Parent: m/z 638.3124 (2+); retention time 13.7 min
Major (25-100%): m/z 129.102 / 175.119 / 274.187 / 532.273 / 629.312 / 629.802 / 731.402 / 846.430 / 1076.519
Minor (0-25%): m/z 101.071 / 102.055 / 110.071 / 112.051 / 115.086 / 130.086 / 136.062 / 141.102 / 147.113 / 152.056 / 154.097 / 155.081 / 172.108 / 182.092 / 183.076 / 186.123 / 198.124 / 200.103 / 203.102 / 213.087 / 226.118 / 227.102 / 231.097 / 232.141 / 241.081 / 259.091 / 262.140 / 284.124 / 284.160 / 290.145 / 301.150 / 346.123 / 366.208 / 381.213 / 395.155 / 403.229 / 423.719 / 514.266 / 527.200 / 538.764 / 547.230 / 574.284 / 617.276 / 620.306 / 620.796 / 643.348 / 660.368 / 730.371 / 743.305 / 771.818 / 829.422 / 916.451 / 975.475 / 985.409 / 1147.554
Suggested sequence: QATEN[+0.9840]AKEEVR (0.99)
PTMs: deamidation on N5; Chemical formula: C51H86N16O22; Calculated mass: 1274.6103 Da; Share of listed intensity explained: 66%; Source protein: Elongation factor 1-gamma (EEF1G, P26641)
Peak assignments: 101.071 (a1+), 102.055 (immonium E), 172.108 (a2+), 175.119 (y1+), 182.092 (b2-H2O+), 183.076 (b2-NH3+), 200.103 (b2+), 203.102 (int. TE-CO), 213.087 (int. TE-H2O), 231.097 (int. TE), 241.081 (int. EE-H2O), 259.091 (int. EE), 274.187 (y2+), 284.124 (b3-NH3+), 301.150 (b3+), 346.123 (int. TEN[+0.9840]), 366.208 (y6++), 403.229 (y3+), 423.719 (y7++), 514.266 (y4-H2O+), 532.273 (y4+), 538.764 (y9++), 574.284 (y10++), 629.312 (precursor-H2O++), 629.802 (precursor-NH3++), 660.368 (y5+), 731.402 (y6+), 846.430 (y7+), 975.475 (y8+), 985.409 (b9-NH3+), 1076.519 (y9+), 1147.554 (y10+)

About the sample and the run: The sample derives from Homo sapiens. Sample details: run type: fraction series; strain: HCCLM3; material: cells; health: hepatocellular carcinoma; method: Q Exactive, data-dependent LC-MS/MS. Which fragmentation method? HCD.